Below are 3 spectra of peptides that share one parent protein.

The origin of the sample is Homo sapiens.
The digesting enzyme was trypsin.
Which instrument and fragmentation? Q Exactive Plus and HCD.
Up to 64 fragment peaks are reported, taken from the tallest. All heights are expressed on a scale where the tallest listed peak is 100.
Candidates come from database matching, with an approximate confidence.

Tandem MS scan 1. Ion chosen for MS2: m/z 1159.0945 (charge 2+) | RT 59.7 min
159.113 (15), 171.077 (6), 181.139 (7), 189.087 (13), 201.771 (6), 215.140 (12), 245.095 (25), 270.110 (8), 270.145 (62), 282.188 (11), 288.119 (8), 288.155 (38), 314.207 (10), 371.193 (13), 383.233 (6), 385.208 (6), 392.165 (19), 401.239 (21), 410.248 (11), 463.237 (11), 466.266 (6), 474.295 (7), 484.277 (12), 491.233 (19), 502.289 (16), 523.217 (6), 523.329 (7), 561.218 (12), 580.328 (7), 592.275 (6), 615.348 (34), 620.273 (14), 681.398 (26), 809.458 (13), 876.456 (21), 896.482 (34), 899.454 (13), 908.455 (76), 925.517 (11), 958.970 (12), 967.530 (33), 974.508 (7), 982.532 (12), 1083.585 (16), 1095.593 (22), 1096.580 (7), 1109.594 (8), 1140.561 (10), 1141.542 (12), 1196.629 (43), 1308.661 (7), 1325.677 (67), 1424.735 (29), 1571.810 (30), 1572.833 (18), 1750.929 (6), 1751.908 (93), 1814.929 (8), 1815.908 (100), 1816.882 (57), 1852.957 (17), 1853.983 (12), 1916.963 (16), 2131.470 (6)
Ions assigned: y1 +R[+6.0201] (181.14), y2 +T (282.19), y3 +Q (410.25), y4 +L (523.33), y6 +GT (681.40), y7 +Q (809.46), y8 +S (896.48), y9 +A (967.53), y10 +Q (1095.59), y11 +T (1196.63), y12 +E (1325.68), y13 +V (1424.74), y14 +F (1571.81), y16 +PM[+15.9949] (1815.91), y16^2 (908.46), y17 +T (1916.96), y17^2 (958.97), b2 +ST (189.09), b3 +V (288.16), b4 +L (401.24), b5 +T (502.29), y12-NH3 (1308.66), y16-CH4SO (1751.91), y16-CH4SO^2 (876.46), y16-H2O^2 (899.45), y17-CH4SO (1852.96), b2-H2O (171.08), b3-H2O (270.15), b4-H2O (383.23), b5-H2O (484.28), b9-H2O (974.51), a5 (474.30), int(LT) (215.14), int(PM[+15.9949]) (245.10), int(TVL) (314.21), int(PM[+15.9949]F) (392.17), int(PM[+15.9949]FV) (491.23), int(PM[+15.9949]FVE) (620.27)
Top candidate: STVLTPM[+15.9949]FVETQASQGTLQTR[+6.0201] 99%

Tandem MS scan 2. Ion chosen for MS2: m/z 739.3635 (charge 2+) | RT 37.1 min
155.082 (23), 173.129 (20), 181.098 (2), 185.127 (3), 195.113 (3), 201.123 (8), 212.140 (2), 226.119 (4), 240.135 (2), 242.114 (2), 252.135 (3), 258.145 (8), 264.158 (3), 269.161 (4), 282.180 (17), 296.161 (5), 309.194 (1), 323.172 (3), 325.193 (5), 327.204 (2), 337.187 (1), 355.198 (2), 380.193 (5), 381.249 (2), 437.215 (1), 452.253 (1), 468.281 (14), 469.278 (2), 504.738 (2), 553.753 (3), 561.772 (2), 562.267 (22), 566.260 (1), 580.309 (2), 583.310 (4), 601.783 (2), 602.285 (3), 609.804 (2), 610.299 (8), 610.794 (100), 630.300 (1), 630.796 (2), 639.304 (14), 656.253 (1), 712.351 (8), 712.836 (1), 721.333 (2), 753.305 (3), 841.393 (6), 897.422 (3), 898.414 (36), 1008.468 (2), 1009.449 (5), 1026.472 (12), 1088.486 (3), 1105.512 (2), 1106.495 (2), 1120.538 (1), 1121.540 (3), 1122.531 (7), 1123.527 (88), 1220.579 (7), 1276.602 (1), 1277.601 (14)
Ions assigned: y1 +R[+10.0083] (185.13), y2 +P (282.18), y3 +V (381.25), y4 +S (468.28), y5 +D (583.31), y6 +E (712.35), y7 +E (841.39), y8 +G (898.41), y9 +Q (1026.47), y10 +P (1123.53), y10^2 (562.27), y11 +P (1220.58), y11^2 (610.79), y12 +G (1277.60), y12^2 (639.30), b2 +SL (201.12), b3 +G (258.15), b4 +P (355.20), b5 +P (452.25), b6 +Q (580.31), y9-H2O (1008.47), y9-NH3 (1009.45), y9-H2O^2 (504.74), y10-H2O (1105.51), y10-NH3 (1106.50), y10-NH3^2 (553.75), y11-H2O^2 (601.78), y11-NH3^2 (602.29), y12-H2O^2 (630.30), y12-NH3^2 (630.80), b3-H2O (240.14), b4-H2O (337.19), a2 (173.13), a4 (327.20), int(GP) (155.08), int(PP) (195.11), int(PQ) (226.12), int(GPP) (252.14), int(PPQ) (323.17), int(GPPQ) (380.19), int(PQGEED) (656.25)
Top candidate: SLGPPQGEEDSVPR[+10.0083] 99%

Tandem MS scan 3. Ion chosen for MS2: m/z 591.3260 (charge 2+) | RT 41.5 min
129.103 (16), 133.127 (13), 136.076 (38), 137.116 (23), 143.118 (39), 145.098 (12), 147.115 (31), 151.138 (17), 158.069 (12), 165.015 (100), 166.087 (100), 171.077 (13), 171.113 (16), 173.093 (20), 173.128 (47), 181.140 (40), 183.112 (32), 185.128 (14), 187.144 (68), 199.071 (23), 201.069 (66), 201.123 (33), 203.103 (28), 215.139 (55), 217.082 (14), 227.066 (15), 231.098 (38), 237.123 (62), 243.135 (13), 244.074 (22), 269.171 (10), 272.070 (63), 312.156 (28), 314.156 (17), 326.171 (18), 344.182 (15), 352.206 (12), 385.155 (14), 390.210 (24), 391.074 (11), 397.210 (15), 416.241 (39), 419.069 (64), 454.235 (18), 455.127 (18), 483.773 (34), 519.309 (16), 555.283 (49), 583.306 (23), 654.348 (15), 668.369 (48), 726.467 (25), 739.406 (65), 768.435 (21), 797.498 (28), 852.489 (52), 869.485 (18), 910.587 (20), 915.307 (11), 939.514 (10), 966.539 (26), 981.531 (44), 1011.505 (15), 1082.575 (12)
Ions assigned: y1 +R[+6.0201] (181.14), y4 +ASD (454.24), y5 +T (555.28), y6 +L (668.37), y7 +A (739.41), y8 +L (852.49), y9 +E (981.53), y10 +T (1082.58), b2 +VT (201.12), y6-NH3^2 (326.17), b2-H2O (183.11), b3-H2O (312.16), a2 (173.13), int(TEL) (344.18)
Top candidate: VTELALTASDR[+6.0201] 99%

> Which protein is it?
DNA-dependent protein kinase catalytic subunit (PRKDC, P78527).